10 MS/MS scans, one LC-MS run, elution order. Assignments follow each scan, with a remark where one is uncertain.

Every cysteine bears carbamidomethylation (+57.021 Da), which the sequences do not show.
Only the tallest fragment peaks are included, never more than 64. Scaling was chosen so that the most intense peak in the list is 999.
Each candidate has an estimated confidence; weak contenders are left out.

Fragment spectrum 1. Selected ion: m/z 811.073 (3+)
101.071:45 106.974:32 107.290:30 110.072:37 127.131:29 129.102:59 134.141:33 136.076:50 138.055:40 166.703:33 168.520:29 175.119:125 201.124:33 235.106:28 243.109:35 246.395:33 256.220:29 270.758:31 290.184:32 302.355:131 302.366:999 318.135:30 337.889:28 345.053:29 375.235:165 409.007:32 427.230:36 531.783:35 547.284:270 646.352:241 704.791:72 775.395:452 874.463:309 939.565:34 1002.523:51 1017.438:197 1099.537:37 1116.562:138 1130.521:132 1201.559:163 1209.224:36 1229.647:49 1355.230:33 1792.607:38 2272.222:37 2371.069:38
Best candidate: IKEDGSEEEIALNQVEVGDSLR with an M+1 precursor, 98%
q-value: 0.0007
Ions assigned: {"175.12": "y1", "375.24": "y3", "547.28": "y5", "646.35": "y6", "775.40": "y7", "874.46": "y8", "1002.52": "y9", "1116.56": "y10", "1229.65": "y11", "1017.44": "b9", "1130.52": "b10", "1201.56": "b11", "1099.54": "y10-NH3", "201.12": "int. SL", "243.11": "int. NQ", "427.23": "int. ALNQ", "101.07": "immonium Q"}

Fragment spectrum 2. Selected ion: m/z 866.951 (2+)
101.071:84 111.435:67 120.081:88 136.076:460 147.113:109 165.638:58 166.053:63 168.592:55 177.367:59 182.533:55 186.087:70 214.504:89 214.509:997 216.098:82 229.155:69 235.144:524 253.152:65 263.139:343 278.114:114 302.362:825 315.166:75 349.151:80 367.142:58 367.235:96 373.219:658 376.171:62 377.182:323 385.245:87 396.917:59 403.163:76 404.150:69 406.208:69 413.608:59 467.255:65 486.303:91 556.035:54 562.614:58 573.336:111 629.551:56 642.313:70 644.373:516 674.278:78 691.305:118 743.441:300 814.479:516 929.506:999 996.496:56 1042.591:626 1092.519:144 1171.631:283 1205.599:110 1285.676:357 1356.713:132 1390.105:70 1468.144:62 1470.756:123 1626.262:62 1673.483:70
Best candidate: VYNANQ[Deamidated]IDAVASLPTR, 98%
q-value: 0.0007
Ions assigned: {"373.22": "y3", "486.30": "y4", "573.34": "y5", "644.37": "y6", "743.44": "y7", "814.48": "y8", "929.51": "y9", "1042.59": "y10", "1171.63": "y11", "1285.68": "y12", "1356.71": "y13", "1470.76": "y14", "263.14": "b2", "377.18": "b3", "691.31": "b6", "674.28": "b6-NH3", "235.14": "a2", "186.09": "int. NA", "278.11": "int. YN", "349.15": "int. YNA", "136.08": "immonium Y"}

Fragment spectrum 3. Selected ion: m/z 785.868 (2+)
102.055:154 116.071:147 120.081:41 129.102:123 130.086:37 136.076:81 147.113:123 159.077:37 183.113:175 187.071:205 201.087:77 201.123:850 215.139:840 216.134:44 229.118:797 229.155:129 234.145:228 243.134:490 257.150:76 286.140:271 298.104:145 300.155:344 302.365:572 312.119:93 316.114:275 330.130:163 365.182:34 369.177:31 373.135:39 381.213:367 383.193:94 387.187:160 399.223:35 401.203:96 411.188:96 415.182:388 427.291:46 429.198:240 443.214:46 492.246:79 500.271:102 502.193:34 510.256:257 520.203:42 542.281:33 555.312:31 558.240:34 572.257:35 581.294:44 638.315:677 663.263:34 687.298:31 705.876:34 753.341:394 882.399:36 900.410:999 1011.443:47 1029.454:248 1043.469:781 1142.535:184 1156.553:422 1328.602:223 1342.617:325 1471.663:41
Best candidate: VE[Methyl]GEIEFDGAEFSK, 45%; else VEGE[Methyl]IEFDGAEFSK, 45%
These differ only in where the modification sits.
Ions assigned under the best match: {"147.11": "y1", "234.15": "y2", "381.21": "y3", "510.26": "y4", "581.29": "y5", "638.32": "y6", "753.34": "y7", "900.41": "y8", "1029.45": "y9", "1142.54": "y10", "1328.60": "y12", "1471.66": "y13", "243.13": "b2", "300.16": "b3", "429.20": "b4", "542.28": "b5", "129.10": "y1-H2O", "130.09": "y1-NH3", "216.13": "y2-H2O", "492.25": "y4-H2O", "882.40": "y8-H2O", "1011.44": "y9-H2O", "411.19": "b4-H2O", "1043.47": "b10-H2O", "215.14": "a2", "401.20": "a4", "159.08": "int. GE-CO", "187.07": "int. GE", "201.09": "int. E[Methyl]G", "312.12": "int. E[Methyl]GE-H2O", "330.13": "int. E[Methyl]GE", "373.14": "int. DGAE", "443.21": "int. E[Methyl]GEI", "102.06": "immonium E", "120.08": "immonium F"}

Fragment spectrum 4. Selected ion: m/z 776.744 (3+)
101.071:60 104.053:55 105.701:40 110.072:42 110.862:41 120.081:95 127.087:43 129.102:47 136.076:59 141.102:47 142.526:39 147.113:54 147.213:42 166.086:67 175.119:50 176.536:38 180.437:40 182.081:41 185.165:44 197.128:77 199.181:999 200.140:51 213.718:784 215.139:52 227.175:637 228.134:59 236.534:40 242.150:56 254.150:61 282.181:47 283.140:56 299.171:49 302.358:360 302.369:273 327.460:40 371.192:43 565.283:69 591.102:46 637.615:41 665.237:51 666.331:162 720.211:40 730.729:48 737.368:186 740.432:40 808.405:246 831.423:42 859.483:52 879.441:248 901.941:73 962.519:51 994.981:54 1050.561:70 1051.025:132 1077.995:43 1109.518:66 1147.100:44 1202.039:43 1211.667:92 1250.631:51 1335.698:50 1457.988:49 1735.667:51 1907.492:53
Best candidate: LIINATSDHLEQIAAATTETSK with an M+1 precursor, 90%
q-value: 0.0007
Ions assigned: {"147.11": "y1", "565.28": "y5", "666.33": "y6", "737.37": "y7", "808.41": "y8", "879.44": "y9", "901.94": "y17^2+", "1051.03": "y20^2+", "227.18": "b2", "1335.70": "b12", "129.10": "y1-H2O", "199.18": "a2", "200.14": "int. IN-CO", "228.13": "int. IN", "242.15": "int. QI", "299.17": "int. INA", "371.19": "int. LEQ", "101.07": "immonium Q", "110.07": "immonium H"}

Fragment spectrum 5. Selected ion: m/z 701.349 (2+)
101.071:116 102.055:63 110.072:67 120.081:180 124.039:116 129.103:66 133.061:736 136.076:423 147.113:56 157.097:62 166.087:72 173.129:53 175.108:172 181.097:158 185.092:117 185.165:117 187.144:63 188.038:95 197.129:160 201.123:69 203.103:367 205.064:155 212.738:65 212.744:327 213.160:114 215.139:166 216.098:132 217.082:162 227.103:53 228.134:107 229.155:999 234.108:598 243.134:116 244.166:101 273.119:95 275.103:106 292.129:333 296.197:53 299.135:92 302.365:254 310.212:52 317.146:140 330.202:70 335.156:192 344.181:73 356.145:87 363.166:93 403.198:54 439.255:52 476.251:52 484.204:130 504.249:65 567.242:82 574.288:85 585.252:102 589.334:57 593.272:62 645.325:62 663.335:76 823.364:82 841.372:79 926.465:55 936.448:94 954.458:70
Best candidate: YQATFTELITTN, 99%
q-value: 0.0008
Ions assigned: {"133.06": "y1", "234.11": "y2", "335.16": "y3", "292.13": "b2", "363.17": "b3", "841.37": "b7", "954.46": "b8", "216.10": "y2-H2O", "217.08": "y2-NH3", "317.15": "y3-H2O", "275.10": "b2-NH3", "593.27": "b5-H2O", "823.36": "b7-H2O", "936.45": "b8-H2O", "926.47": "a8", "344.18": "int. TEL", "101.07": "immonium Q", "102.06": "immonium E", "120.08": "immonium F", "136.08": "immonium Y"}

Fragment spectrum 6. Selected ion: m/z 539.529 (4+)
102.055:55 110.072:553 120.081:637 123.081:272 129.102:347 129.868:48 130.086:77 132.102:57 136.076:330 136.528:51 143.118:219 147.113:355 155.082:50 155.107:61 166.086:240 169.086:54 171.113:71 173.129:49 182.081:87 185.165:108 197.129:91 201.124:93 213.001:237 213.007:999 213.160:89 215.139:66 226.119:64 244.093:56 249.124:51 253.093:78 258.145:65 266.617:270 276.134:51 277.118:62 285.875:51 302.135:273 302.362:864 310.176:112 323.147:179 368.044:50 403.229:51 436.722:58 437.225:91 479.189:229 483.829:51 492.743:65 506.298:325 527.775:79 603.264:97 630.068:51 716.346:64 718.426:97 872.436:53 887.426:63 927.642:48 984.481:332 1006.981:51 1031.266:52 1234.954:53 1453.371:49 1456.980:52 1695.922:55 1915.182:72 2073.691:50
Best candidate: HEAGHAIVGLSVPEHDPVYK, 90%
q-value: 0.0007
Ions assigned: {"147.11": "y1", "310.18": "y2", "506.30": "y4", "887.43": "y7", "984.48": "y8", "492.74": "y8^2+", "266.62": "b5^2+", "603.26": "b6", "302.14": "b6^2+", "716.35": "b7", "872.44": "b9", "436.72": "b9^2+", "129.10": "y1-H2O", "130.09": "y1-NH3", "527.78": "b11-H2O^2+", "258.15": "int. GLS", "479.19": "int. PEHD", "102.06": "immonium E", "110.07": "immonium H", "136.08": "immonium Y"}

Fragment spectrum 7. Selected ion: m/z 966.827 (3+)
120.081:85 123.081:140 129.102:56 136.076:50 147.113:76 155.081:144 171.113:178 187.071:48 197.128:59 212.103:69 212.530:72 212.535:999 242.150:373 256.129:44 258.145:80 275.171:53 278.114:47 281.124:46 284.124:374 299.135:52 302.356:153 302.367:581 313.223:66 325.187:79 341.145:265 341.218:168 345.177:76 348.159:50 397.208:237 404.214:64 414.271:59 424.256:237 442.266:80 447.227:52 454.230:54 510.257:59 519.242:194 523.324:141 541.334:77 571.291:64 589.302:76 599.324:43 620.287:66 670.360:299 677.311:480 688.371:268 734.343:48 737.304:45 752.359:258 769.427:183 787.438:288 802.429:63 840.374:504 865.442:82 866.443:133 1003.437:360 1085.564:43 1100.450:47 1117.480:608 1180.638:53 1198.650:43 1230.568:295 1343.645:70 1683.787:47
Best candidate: VAAVTVM[Oxidation]VPNSLGPGELINYYGTEEQK with an M+3 precursor, 90%
Ions assigned: {"147.11": "y1", "275.17": "y2", "404.21": "y3", "171.11": "b2", "242.15": "b3", "341.22": "b4", "442.27": "b5", "541.33": "b6", "688.37": "b7", "787.44": "b8", "1085.56": "b11", "1198.65": "b12", "129.10": "y1-H2O", "258.15": "y2-NH3", "424.26": "b5-H2O", "523.32": "b6-H2O", "670.36": "b7-H2O", "769.43": "b8-H2O", "1180.64": "b12-H2O", "313.22": "a4", "414.27": "a5", "212.10": "int. GPG", "281.12": "int. PNS-H2O", "284.12": "int. PGE", "299.14": "int. PNS", "325.19": "int. LGPG", "341.15": "int. GPGE", "348.16": "int. TVM[Oxidation]", "397.21": "int. PGEL", "447.23": "int. VTVM[Oxidation]", "136.08": "immonium Y"}

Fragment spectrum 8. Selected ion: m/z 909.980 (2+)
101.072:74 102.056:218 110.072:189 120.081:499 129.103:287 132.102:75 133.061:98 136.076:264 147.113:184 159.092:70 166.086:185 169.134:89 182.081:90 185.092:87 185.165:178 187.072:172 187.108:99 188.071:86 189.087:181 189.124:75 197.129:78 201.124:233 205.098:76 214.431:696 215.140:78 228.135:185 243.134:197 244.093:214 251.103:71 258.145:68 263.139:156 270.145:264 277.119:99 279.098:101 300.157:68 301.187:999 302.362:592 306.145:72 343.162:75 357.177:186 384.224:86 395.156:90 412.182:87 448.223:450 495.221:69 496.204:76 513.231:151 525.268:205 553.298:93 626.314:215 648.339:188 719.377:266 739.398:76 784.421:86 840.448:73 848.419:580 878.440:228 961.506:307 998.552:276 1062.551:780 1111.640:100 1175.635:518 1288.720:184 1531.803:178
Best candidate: TSVGGELLTIEASIM[Oxidation]PGK, 99%
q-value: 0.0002
Ions assigned: {"147.11": "y1", "301.19": "y3", "448.22": "y4", "648.34": "y6", "719.38": "y7", "848.42": "y8", "961.51": "y9", "1062.55": "y10", "1175.64": "y11", "1288.72": "y12", "1531.80": "y15", "189.09": "b2", "129.10": "y1-H2O", "187.11": "y2-NH3", "384.22": "y4-CH4SO", "784.42": "y8-CH4SO", "998.55": "y10-CH4SO", "1111.64": "y11-CH4SO", "270.15": "b3-H2O", "513.23": "b6-H2O", "626.31": "b7-H2O", "739.40": "b8-H2O", "840.45": "b9-H2O", "187.07": "int. GE", "197.13": "int. LT-H2O", "201.12": "int. SI", "215.14": "int. LT", "243.13": "int. EL", "244.09": "int. GGE", "300.16": "int. GEL", "343.16": "int. VGGE", "357.18": "int. GGEL", "102.06": "immonium E"}

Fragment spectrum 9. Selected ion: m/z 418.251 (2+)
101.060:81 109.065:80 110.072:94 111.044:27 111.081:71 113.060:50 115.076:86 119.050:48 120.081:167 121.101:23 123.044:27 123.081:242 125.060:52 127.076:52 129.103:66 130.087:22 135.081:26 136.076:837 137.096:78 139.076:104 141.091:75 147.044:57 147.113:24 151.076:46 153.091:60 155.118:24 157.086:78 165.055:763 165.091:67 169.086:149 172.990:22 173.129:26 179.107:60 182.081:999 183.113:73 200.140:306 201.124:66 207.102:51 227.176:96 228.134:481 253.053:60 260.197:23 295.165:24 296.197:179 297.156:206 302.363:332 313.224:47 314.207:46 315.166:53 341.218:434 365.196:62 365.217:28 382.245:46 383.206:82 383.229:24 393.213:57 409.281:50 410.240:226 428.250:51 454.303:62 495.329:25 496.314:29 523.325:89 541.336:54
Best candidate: NLILSIY, 95%
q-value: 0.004
Ions assigned: {"182.08": "y1", "295.17": "y2", "228.13": "b2", "341.22": "b3", "454.30": "b4", "541.34": "b5", "523.33": "b5-H2O", "200.14": "a2", "313.22": "a3", "173.13": "int. LS-CO", "183.11": "int. LS-H2O", "201.12": "int. LS", "227.18": "int. LI", "296.20": "int. ILS-H2O", "314.21": "int. ILS", "136.08": "immonium Y"}

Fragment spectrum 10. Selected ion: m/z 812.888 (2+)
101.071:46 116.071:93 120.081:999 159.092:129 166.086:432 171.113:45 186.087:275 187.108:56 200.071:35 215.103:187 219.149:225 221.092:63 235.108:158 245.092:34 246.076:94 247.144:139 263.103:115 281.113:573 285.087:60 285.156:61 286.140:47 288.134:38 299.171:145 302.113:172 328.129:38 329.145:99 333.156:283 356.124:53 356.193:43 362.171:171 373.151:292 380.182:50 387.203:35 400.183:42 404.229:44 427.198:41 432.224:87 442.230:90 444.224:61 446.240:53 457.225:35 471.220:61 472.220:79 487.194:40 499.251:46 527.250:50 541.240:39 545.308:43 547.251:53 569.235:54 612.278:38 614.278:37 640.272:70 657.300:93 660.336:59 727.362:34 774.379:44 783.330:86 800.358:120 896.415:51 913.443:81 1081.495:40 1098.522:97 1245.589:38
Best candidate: WDAINAELGQFVDF, 99%
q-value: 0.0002
Ions assigned: {"166.09": "y1", "281.11": "y2", "380.18": "y3", "527.25": "y4", "302.11": "b2", "373.15": "b3", "800.36": "b7", "913.44": "b8", "1098.52": "b10", "1245.59": "b11", "263.10": "y2-H2O", "362.17": "y3-H2O", "783.33": "b7-NH3", "896.42": "b8-NH3", "1081.50": "b10-NH3", "171.11": "int. LG", "186.09": "int. NA", "187.11": "int. VD-CO", "215.10": "int. VD", "219.15": "int. FV-CO", "247.14": "int. FV", "299.17": "int. AIN", "333.16": "int. GQF", "432.22": "int. GQFV", "446.24": "int. LGQF", "101.07": "immonium Q", "120.08": "immonium F", "159.09": "immonium W"}

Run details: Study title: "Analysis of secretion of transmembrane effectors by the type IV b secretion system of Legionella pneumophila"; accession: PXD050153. The sample comes from Legionella pneumophila. Protease for the digest: trypsin. How were the spectra acquired? On Q Exactive, using HCD.